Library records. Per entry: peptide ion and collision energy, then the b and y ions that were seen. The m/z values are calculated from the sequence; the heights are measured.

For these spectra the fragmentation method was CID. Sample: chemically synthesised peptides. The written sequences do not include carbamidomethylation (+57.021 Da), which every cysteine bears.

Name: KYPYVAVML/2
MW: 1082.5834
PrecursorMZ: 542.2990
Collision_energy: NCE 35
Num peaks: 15
263.142 50 y2
292.166 5 b2
362.211 8 y3
389.218 2 b3
411.231 40 b7(2+)
433.248 14 y4
476.752 94 b8(2+)
532.316 26 y5
552.282 7 b4
651.350 22 b5
695.380 3 y6
722.387 16 b6
792.432 9 y7
821.456 100 b7
952.496 34 b8

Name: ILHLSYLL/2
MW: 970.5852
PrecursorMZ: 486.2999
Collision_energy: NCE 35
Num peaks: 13
227.175 1 b2
245.186 9 y2
364.234 7 b3
373.216 1 y6(2+)
408.249 6 y3
420.753 42 b7(2+)
429.758 2 y7(2+)
477.318 26 b4
564.350 6 b5
608.365 2 y5
727.414 27 b6
745.424 2 y6
840.498 100 b7

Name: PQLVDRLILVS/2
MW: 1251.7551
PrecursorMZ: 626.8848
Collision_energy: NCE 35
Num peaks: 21
205.118 1 y2
226.119 4 b2
318.202 4 y3
339.203 4 b3
355.203 1 b6(2+)
411.745 3 b7(2+)
438.271 3 b4
468.287 21 b8(2+)
514.329 3 y9(2+)
524.829 100 b9(2+)
553.298 3 b5
574.364 61 b10(2+)
578.358 7 y10(2+)
700.472 3 y6
709.399 2 b6
815.499 3 y7
822.483 3 b7
914.567 3 y8
935.567 24 b8
1027.651 6 y9
1048.651 17 b9

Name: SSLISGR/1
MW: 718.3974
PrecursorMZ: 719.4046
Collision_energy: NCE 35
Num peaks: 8
232.140 12 y2
288.155 100 b3
319.172 33 y3
401.239 62 b4
432.257 40 y4
488.271 42 b5
545.341 50 y5
632.373 19 y6

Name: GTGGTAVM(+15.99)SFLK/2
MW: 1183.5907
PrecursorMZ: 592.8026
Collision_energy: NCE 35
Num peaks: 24
216.098 3 b3
260.197 13 y2
273.119 5 b4
370.704 1 y6(2+)
374.167 11 b5
406.223 3 y7(2+)
407.265 12 y3
445.204 15 b6
456.747 9 y8(2+)
485.257 12 y9(2+)
494.297 35 y4
513.768 40 y10(2+)
544.273 41 b7
564.292 23 y11(2+)
641.333 72 y5
691.308 13 b8
740.401 100 y6
778.340 7 b9
811.438 95 y7
912.486 25 y8
925.408 68 b10
969.507 13 y9
1026.529 28 y10
1038.492 19 b11

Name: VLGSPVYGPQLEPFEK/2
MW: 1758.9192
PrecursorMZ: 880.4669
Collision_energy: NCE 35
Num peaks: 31
276.155 2 y2
357.213 12 b4
423.224 2 y3
454.266 3 b5
494.261 2 y8(2+)
520.277 84 y4
522.772 2 y9(2+)
553.334 13 b6
604.303 7 y10(2+)
649.319 17 y5
653.838 1 y11(2+)
702.364 99 y12(2+)
716.398 27 b7
745.880 21 y13(2+)
762.403 6 y6
773.419 27 b8
774.391 56 y14(2+)
830.933 10 y15(2+)
870.472 2 b9
987.515 41 y8
998.531 5 b10
1044.536 100 y9
1111.615 16 b11
1207.599 60 y10
1240.657 54 b12
1306.668 4 y11
1403.721 74 y12
1484.778 2 b14
1490.753 1 y13
1547.774 10 y14
1613.821 6 b15

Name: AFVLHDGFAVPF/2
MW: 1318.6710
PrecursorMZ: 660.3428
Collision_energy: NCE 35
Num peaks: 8
263.139 50 y2
362.207 2 y3
529.277 2 b10(2+)
577.803 3 b11(2+)
637.334 1 y6
887.441 1 b8
958.478 4 b9
1057.547 100 b10

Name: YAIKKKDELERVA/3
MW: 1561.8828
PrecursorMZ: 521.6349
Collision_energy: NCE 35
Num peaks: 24
235.108 24 b2
237.637 3 y4(2+)
345.224 2 y3
348.192 5 b3
358.701 7 y6(2+)
416.214 3 y7(2+)
424.255 5 b7(2+)
474.267 7 y4
476.287 3 b4
480.261 17 y8(2+)
488.777 3 b8(2+)
544.309 36 y9(2+)
545.319 20 b9(2+)
587.351 6 y5
604.382 6 b5
608.356 51 y10(2+)
664.898 100 y11(2+)
687.891 5 b11(2+)
700.417 71 y12(2+)
716.394 7 y6
732.477 8 b6
831.421 5 y7
959.516 12 y8
1087.611 7 y9

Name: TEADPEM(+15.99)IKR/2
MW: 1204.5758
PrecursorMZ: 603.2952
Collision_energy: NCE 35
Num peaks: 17
231.098 31 b2
302.135 6 b3
303.214 2 y2
346.692 1 y5(2+)
395.218 43 y6(2+)
417.162 48 b4
488.250 37 y8(2+)
552.771 3 y9(2+)
563.333 10 y4
643.257 1 b6
692.376 2 y5
789.429 100 y6
790.292 22 b7
903.376 4 b8
904.456 11 y7
975.493 13 y8
1031.471 2 b9

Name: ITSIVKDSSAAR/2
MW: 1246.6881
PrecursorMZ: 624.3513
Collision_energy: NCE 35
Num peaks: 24
215.139 5 b2
302.171 7 b3
317.193 2 y3
367.693 7 y7(2+)
379.226 2 b7(2+)
404.225 5 y4
415.255 5 b4
417.227 11 y8(2+)
473.769 12 y9(2+)
491.257 47 y5
514.324 6 b5
517.285 86 y10(2+)
567.809 43 y11(2+)
606.284 80 y6
642.419 1 b6
734.379 100 y7
757.445 17 b7
833.448 84 y8
844.477 3 b8
946.532 11 y9
1002.547 1 b10
1033.564 24 y10
1073.584 2 b11
1134.611 2 y11

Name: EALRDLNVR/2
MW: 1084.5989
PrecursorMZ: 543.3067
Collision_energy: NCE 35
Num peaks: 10
175.119 26 y1
201.087 11 b2
314.171 11 b3
386.725 20 y6(2+)
388.230 3 y3
443.267 14 y7(2+)
478.785 100 y8(2+)
501.314 11 y4
772.442 6 y6
911.495 31 b8

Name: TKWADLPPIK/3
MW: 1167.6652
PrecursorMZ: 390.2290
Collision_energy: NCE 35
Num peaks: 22
130.602 3 y2(2+)
147.113 3 y1
227.655 54 y4(2+)
230.150 5 b2
244.137 1 b4(2+)
284.197 15 y5(2+)
301.650 12 b5(2+)
341.710 4 y6(2+)
357.250 33 y3
358.192 59 b6(2+)
377.229 1 y7(2+)
406.719 10 b7(2+)
454.302 100 y4
455.245 26 b8(2+)
470.269 7 y8(2+)
487.266 4 b4
511.787 2 b9(2+)
534.316 4 y9(2+)
567.386 7 y5
602.293 18 b5
682.413 2 y6
715.377 19 b6